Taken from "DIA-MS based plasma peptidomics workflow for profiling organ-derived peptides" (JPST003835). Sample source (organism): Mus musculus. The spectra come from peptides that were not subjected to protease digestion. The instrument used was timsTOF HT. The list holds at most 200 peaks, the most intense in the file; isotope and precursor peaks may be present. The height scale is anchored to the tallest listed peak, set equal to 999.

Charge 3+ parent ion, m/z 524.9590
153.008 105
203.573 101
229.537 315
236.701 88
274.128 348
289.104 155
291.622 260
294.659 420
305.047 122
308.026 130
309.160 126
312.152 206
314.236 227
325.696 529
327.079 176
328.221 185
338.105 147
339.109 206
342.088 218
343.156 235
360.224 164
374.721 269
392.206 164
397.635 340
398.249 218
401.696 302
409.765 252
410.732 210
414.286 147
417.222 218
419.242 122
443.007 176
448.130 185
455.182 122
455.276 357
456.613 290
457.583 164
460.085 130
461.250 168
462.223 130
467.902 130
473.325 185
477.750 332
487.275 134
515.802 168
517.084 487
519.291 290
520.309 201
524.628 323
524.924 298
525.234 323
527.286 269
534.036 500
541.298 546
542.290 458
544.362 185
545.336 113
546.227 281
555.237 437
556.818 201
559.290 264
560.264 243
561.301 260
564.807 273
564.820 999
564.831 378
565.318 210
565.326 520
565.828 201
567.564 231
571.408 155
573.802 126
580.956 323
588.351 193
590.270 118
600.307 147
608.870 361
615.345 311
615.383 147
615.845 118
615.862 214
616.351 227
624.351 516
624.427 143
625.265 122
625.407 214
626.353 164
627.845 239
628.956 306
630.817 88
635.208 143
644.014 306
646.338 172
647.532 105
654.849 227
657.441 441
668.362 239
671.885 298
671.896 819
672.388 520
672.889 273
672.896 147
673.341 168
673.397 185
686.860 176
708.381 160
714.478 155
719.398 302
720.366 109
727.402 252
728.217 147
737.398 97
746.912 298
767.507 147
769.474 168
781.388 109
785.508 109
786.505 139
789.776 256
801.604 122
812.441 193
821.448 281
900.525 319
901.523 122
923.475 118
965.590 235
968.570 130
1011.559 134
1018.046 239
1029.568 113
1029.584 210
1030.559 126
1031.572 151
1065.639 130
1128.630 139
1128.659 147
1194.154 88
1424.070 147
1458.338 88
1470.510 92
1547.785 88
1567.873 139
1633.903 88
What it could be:
1. TEITVEDQLARGLK (99%)
Modified residues: none
Elemental formula: C67H117N19O24
Calculated monoisotopic mass: 1571.8519 Da
Precursor mass error: +2.1 ppm
Matched intensity: 16%
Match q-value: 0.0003
Source protein: Non-selective voltage-gated ion channel VDAC1 (Vdac1, Q60932)
Taxon: Mus musculus
Order not fixed by the main ion series: T1-E2, R11-K14
Peaks accounted for: 473.325 -> y4+, 544.362 -> y5+, 657.441 -> y6+, 785.508 -> y7+, 900.525 -> y8+, 1029.584 -> y9+, 1128.630 -> y10+, 564.820 -> y10++, 615.345 -> y11++, 671.885 -> y12++, 673.341 -> b6+, 1011.559 -> y9-H2O+, 727.402 -> y13-H2O++, 519.291 -> prec-NH3+++, 565.318 -> y10++ isotope, 565.326 -> y10++ isotope, 565.828 -> y10++ 2nd isotope, 615.845 -> y11++ isotope, 901.523 -> y8+ isotope